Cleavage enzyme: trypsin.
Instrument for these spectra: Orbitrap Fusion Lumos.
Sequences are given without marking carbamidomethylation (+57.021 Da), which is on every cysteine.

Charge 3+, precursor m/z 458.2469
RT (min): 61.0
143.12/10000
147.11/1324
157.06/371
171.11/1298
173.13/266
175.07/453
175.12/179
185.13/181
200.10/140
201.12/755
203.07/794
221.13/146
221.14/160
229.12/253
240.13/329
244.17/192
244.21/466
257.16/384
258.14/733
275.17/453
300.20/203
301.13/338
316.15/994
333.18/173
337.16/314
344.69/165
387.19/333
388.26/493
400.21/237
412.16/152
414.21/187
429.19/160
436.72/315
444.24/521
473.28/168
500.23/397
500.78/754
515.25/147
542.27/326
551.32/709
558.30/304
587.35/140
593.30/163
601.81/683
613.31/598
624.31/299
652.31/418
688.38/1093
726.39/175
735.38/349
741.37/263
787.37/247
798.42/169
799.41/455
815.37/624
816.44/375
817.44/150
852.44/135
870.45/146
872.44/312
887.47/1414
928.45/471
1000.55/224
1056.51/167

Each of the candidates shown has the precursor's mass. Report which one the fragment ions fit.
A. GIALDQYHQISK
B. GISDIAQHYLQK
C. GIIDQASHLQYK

Candidate B. The number of matched b and y ions is 3 for A, 15 for B and 6 for C.

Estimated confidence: 99%
Explained peaks: {"143.12": "a2", "887.47": "y7", "147.11": "y1", "171.11": "b2", "688.38": "y5", "316.15": "int. ISD", "203.07": "int. SD", "201.12": "int. IS", "500.78": "y8 2+", "258.14": "b3", "551.32": "y4", "601.81": "y10 2+", "444.24": "y7 2+", "388.26": "y3", "799.41": "y6-NH3", "275.17": "y2", "175.07": "int. SD-CO", "500.23": "int. AQHY", "257.16": "y2-H2O", "816.44": "y6", "301.13": "int. HY", "387.19": "int. SDIA", "240.13": "b3-H2O", "542.27": "int. QHYL", "337.16": "int. AQH", "558.30": "y9 2+", "173.13": "int. IS-CO", "229.12": "int. DI", "400.21": "y6-NH3 2+", "1000.55": "y8", "414.21": "int. HYL", "185.13": "int. IA", "344.69": "y5 2+", "593.30": "y10-NH3 2+", "429.19": "int. QHY", "870.45": "y7-NH3", "200.10": "int. AQ"}